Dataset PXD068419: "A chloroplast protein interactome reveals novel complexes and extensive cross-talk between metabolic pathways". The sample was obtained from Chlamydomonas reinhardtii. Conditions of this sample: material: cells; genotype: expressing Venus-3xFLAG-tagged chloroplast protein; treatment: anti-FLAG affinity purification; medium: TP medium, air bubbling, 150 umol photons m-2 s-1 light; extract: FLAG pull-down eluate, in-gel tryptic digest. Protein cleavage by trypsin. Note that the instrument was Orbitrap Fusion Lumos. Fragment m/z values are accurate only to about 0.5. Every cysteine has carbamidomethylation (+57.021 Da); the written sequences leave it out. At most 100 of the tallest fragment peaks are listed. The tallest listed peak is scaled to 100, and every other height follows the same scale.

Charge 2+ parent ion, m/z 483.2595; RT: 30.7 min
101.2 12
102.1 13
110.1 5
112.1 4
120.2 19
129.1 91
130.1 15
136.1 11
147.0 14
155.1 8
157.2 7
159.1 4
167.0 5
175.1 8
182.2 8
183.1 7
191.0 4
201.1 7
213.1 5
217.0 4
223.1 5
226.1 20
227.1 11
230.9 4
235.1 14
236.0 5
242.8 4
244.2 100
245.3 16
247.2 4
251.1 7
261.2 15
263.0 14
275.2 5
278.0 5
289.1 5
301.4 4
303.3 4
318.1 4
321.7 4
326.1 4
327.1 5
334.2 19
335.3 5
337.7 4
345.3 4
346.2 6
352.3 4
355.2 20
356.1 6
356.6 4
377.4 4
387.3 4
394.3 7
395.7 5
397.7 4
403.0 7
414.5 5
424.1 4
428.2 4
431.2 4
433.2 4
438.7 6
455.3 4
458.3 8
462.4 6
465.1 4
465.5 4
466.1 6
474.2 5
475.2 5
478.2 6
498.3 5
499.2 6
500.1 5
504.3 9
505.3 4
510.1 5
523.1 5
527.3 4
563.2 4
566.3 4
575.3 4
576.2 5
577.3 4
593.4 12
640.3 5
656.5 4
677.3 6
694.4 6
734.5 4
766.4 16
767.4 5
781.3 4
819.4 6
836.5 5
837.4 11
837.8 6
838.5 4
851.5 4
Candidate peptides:
1. KAYVMEPK: high, 99%
Modifications: none
Elemental formula: C44H72N10O12S
Precursor mass error: -0.8 ppm
Bond coverage: 6 of 7
Organism: Chlamydomonas reinhardtii
Precursor neutral mass: 964.504 Da
Interpreted peaks: 101.2 a(1) | 129.1 y(1)-H2O | 136.1 immonium Y | 147.0 y(1) | 182.2 b(2)-H2O | 226.1 y(2)-H2O | 244.2 y(2) | 345.3 b(3)-H2O | 346.2 b(3)-NH3 | 355.2 y(3)-H2O | 356.1 y(3)-H2O+i | 504.3 y(4) | 575.3 b(5)-H2O | 593.4 b(5) | 766.4 y(6) | 767.4 y(6)+i | 837.4 y(7)